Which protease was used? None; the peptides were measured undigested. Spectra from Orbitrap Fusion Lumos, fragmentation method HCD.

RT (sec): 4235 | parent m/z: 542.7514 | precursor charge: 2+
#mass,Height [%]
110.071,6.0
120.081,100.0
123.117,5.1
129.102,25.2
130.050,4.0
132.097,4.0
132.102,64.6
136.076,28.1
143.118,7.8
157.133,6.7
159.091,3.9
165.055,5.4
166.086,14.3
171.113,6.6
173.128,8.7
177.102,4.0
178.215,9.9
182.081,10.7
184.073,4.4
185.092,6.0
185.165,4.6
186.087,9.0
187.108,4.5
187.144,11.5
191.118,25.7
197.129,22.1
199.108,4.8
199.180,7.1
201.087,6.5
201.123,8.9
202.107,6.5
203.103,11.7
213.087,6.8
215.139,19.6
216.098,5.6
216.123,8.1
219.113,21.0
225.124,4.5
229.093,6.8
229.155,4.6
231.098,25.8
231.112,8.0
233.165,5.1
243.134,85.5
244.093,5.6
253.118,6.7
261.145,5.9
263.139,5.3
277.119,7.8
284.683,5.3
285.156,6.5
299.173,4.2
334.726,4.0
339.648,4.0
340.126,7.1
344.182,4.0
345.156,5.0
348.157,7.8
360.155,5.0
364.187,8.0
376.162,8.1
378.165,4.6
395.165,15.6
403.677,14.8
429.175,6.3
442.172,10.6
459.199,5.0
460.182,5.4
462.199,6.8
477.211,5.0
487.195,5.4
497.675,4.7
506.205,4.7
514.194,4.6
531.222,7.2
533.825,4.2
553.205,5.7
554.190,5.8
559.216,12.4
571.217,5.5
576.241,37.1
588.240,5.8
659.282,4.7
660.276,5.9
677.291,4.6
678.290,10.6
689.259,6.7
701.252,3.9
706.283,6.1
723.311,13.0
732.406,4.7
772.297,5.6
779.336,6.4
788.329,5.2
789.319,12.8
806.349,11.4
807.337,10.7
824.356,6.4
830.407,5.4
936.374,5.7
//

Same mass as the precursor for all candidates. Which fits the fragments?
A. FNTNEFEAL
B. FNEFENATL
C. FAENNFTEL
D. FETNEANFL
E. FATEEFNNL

(C)

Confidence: almost certain
Fragment assignments: 132.102 = y1, 261.145 = y2, 219.113 = b2, 348.157 = b3, 462.199 = b4, 576.241 = b5, 723.311 = b6, 824.356 = b7, 243.134 = y2-H2O, 344.182 = y3-H2O, 559.216 = b5-NH3, 706.283 = b6-NH3, 806.349 = b7-H2O, 807.337 = b7-NH3, 936.374 = b8-NH3, 191.118 = a2, 201.087 = internal-AE, 203.103 = internal-TE-CO, 213.087 = internal-TE-H2O, 216.098 = internal-EN-CO, 229.093 = internal-NN, 231.098 = internal-TE, 244.093 = internal-EN, 360.155 = internal-FTE-H2O, 376.162 = internal-NNF, 378.165 = internal-FTE, 429.175 = internal-AENN, 477.211 = internal-NNFT, 120.081 = immonium F